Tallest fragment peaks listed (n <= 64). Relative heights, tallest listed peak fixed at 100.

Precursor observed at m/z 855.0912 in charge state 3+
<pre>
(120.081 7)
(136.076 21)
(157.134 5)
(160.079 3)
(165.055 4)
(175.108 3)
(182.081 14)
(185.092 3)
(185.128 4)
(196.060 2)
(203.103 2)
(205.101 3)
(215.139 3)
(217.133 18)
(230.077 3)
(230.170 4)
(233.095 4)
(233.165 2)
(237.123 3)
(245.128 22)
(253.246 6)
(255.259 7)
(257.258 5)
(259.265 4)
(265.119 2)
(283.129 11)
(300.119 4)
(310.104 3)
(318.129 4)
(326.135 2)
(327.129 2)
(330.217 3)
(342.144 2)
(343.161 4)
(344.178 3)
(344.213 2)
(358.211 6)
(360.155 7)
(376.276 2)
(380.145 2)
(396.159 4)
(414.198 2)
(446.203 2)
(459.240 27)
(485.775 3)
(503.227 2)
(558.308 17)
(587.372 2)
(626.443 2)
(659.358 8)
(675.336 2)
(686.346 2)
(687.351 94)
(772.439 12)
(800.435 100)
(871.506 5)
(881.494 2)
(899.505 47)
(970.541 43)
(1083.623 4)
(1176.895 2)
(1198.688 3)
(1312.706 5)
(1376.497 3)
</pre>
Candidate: [TMT6plex]-NDVELVAINDPFITTDYMTY, probability 0.99
Mods: a TMT 6/10/11-plex tag on the N-terminus; Calculated mass: 2562.2403 Da; Mass error: +4.5 ppm; Matched intensity: 88%; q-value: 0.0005; Source protein: Glyceraldehyde-3-phosphate dehydrogenase (KIW84_052836, A0A9D4WR48); Species: Pisum sativum; Observed mass: 2562.252 Da; Stretches of unproven order: N9-D10, P11-M18
Annotation:
182.081 y1
283.129 y2
344.213 b1
459.240 b2
558.308 b3
687.351 b4
800.435 b5
899.505 b6
970.541 b7
1083.623 b8
1312.706 b10
265.119 y2-H2O
396.159 y3-H2O
881.494 b6-H2O
659.358 a4
772.439 a5
871.506 a6
157.134 internal AI-CO
175.108 internal TT-CO
185.092 internal TT-H2O
185.128 internal AI
203.103 internal TT
205.101 internal MT-CO
215.139 internal IT
217.133 internal PF-CO
230.077 internal ND
233.095 internal MT
245.128 internal PF
300.119 internal TTD-H2O
318.129 internal TTD
327.129 internal NDP
343.161 internal IND
358.211 internal PFI
360.155 internal DPF
380.145 internal TDY
414.198 internal AIND
675.336 internal PFITTD
120.081 imm(F)
136.076 imm(Y)
230.170 tag ion

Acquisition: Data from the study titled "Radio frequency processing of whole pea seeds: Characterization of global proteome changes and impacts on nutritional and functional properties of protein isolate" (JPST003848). Material from Lathyrus oleraceus subsp. oleraceus was analysed. The enzyme used for digestion was trypsin. The data come from Q Exactive.